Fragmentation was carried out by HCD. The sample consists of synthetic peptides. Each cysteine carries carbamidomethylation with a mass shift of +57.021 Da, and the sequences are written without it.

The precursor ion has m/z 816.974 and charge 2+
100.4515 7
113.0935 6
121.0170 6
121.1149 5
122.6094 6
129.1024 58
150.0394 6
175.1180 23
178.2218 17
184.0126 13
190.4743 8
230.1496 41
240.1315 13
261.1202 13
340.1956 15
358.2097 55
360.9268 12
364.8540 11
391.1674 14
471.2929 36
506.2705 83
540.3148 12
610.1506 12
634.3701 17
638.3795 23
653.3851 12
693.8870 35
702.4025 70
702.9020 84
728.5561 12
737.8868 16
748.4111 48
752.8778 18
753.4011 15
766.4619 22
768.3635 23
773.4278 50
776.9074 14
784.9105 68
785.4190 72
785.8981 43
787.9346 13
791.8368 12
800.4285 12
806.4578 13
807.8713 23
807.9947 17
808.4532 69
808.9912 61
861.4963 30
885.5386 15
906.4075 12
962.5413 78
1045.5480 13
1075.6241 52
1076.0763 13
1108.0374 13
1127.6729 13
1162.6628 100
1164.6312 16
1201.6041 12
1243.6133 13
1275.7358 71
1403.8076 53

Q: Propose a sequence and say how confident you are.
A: TKQLSLTINKPSFR, 0.99

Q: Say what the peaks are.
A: {"175.1180": "y1", "230.1496": "b2", "340.1956": "b3-H2O", "358.2097": "b3", "471.2929": "b4", "506.2705": "y4", "540.3148": "b5-H2O", "634.3701": "y5", "638.3795": "y11^2", "653.3851": "b6-H2O", "693.8870": "y12-NH3^2", "702.4025": "y12^2", "702.9020": "y12^2 isotope", "748.4111": "y6", "766.4619": "y13^2", "808.4532": "p-NH3^2", "861.4963": "y7", "885.5386": "b8", "962.5413": "y8", "1075.6241": "y9", "1127.6729": "b10", "1162.6628": "y10", "1275.7358": "y11", "1403.8076": "y12"}

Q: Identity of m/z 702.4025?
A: The peak at m/z 702.4025 is the ion y12^2, which here means the last 12 residues (QLSLTINKPSFR), charge 2+.

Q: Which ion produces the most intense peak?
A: The m/z 1162.6628 peak is y10, meaning the last 10 residues (SLTINKPSFR), charge 1+.

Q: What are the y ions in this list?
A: y1, y4, y5, y6, y7, y8, y9, y10, y11, y12 and y13.